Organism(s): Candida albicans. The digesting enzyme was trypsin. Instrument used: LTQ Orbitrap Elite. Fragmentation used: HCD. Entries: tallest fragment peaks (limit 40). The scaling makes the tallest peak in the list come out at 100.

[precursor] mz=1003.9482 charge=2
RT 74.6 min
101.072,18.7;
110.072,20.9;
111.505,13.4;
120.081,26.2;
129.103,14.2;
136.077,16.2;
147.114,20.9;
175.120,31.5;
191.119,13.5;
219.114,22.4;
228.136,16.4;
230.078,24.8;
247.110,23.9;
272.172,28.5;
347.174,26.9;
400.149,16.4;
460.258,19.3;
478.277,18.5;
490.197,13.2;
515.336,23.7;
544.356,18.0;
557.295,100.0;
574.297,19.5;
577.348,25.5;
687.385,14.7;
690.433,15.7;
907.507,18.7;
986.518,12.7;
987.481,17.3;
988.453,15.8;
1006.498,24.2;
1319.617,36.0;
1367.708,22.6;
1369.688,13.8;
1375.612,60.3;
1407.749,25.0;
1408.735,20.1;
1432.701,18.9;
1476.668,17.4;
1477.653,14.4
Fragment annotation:
  147.114 y1 +K
  1375.612 y11
  1476.668 y12 +T
  230.078 b2 +ND
  129.103 y1-H2O
  400.149 b4-H2O
  101.072 imm Q
Best candidate: NDTSLTPLEQQEEDEMK
Certainty: 0.90
Calculated monoisotopic mass: 2005.8786 Da | Share of listed intensity explained: 19% | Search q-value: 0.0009 | Source protein: Ubiquitin carboxyl-terminal hydrolase (UBP6, A0A1D8PC77) | Measured neutral mass: 2005.882 Da | Order taken from the database: N1-D2, T3-L5, P7-M16